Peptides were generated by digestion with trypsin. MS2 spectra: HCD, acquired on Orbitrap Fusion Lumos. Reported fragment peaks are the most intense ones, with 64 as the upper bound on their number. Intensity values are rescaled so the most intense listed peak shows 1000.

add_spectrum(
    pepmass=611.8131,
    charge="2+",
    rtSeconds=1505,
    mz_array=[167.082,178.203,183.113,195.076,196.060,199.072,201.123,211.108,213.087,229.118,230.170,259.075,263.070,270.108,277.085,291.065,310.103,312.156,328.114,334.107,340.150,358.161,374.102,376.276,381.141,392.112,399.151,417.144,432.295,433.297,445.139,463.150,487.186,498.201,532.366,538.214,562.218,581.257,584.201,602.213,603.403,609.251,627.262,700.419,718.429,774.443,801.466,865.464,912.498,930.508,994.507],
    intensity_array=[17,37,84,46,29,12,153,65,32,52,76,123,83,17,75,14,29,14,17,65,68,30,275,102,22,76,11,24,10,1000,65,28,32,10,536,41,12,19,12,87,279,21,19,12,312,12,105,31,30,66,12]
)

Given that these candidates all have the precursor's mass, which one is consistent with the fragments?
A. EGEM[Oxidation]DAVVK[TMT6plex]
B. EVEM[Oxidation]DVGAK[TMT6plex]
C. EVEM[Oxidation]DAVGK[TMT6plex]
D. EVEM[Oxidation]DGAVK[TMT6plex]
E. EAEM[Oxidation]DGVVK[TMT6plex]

(C)
How many b and y ions match? 2 for A, 7 for B, 9 for C, 7 for D and 1 for E.

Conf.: almost certain, 99%
Fragment ions: y2 at 433.297; y3 at 532.366; y5 at 718.429; y4 at 603.403; int. EM[Oxidation]D-H2O at 374.102; a2 at 201.123; int. EM[Oxidation]-H2O at 259.075; y6-CH4SO at 801.466; y1 at 376.276; b5-H2O at 602.213; int. M[Oxidation]D at 263.070; cleaved tag at 230.170; int. EM[Oxidation]D at 392.112; int. EM[Oxidation] at 277.085; b3-H2O at 340.150; y7-CH4SO at 930.508; int. M[Oxidation]DA at 334.107; b2-H2O at 211.108; b2 at 229.118; b4-H2O at 487.186; y6 at 865.464; b3 at 358.161; int. EM[Oxidation]DA at 463.150; b6-CH4SO at 627.262; y7 at 994.507; y5-H2O at 700.419